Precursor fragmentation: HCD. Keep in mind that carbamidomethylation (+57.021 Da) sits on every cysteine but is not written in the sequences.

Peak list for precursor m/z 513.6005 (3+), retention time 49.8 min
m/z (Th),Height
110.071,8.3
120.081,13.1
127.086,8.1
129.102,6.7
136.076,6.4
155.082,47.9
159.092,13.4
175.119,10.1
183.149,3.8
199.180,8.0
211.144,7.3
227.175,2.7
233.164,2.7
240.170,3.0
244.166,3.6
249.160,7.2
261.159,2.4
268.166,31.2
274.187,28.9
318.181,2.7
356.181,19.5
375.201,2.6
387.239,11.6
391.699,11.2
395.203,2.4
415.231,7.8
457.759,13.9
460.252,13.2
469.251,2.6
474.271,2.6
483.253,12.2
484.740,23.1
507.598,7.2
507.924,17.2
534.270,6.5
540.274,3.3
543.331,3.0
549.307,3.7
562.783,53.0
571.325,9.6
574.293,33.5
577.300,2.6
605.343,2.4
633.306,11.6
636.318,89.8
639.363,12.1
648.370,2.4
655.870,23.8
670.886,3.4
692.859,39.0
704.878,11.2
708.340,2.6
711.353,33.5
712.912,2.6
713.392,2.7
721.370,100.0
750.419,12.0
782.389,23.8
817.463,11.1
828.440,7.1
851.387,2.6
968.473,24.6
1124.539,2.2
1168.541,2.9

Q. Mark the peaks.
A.
721.370 → y13^2+
636.318 → y11^2+
562.783 → y10^2+
155.082 → b2
692.859 → y12^2+
711.353 → y6
574.293 → y5
268.166 → b3
274.187 → y2
968.473 → y8
782.389 → y7
484.740 → y8^2+
356.181 → y6^2+
507.924 → parent-NH3^3+
159.092 → Imm-W
460.252 → y4
120.081 → Imm-F
483.253 → b9^2+
633.306 → b12^2+
387.239 → a4
391.699 → y7^2+
175.119 → y1
571.325 → b6
110.071 → Imm-H
127.086 → a2
415.231 → b4
507.598 → parent-H2O^3+
828.440 → b8
534.270 → y9^2+
540.274 → b10^2+
543.331 → a6
240.170 → a3
233.164 → int(LF-CO)
318.181 → int(GLF)
375.201 → int(GLFG)
261.159 → int(LF)

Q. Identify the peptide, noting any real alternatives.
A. PGLFGVWAHNGEVR (0.99)